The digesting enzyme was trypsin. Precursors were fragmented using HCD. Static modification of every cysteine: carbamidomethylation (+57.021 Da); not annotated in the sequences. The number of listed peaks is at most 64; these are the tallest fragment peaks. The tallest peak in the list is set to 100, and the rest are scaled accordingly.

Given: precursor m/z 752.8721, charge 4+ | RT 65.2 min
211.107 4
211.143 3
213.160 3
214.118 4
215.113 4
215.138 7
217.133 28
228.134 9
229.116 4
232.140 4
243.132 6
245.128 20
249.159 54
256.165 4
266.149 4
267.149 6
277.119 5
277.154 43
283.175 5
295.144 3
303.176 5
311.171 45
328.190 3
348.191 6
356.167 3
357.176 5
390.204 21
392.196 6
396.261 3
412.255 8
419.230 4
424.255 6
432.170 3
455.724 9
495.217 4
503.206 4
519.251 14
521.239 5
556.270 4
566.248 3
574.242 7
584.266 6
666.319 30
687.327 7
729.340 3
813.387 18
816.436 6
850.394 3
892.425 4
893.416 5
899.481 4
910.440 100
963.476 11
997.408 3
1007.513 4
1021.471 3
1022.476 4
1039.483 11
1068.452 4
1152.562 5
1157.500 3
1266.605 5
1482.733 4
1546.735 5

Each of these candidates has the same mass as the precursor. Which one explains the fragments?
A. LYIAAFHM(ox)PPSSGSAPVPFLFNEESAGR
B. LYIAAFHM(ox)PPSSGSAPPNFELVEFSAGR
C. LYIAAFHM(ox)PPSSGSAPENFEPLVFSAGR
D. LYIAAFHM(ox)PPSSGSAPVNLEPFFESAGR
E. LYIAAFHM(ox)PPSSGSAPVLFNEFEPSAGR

LYIAAFHM(ox)PPSSGSAPVNLEPFFESAGR, choice D. Matched b and y ions per candidate: 11 for A, 9 for B, 8 for C, 15 for D and 10 for E.

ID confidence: very strong, 98%
Peak assignments:
910.440 y8
249.159 a2
311.171 internal-PVN
277.154 b2
666.319 y6
217.133 internal-PF-CO
390.204 y4
245.128 internal-PF
813.387 y7
519.251 y5
1039.483 y9
963.476 b8
455.724 y8^2
228.134 internal-NL
215.138 internal-LE-CO
267.149 internal-FF-CO
243.132 internal-LE
392.196 internal-PFF
816.436 b7
348.191 internal-YIA
424.255 internal-PVNL
357.176 internal-NLE
1546.735 b15
303.176 y3
893.416 y8-NH3
1152.562 y10
521.239 internal-EPFF
1266.605 y11
277.119 internal-FE
232.140 y2
899.481 b8-CH4SO
256.165 internal-IAA
215.113 y2-NH3
1482.733 b15-CH4SO
214.118 internal-VN
419.230 internal-YIAA
892.425 y8-H2O
503.206 internal-AFHM(ox)
1021.471 y9-H2O
432.170 internal-FHM(ox)
729.340 b14-H2O^2
295.144 internal-FF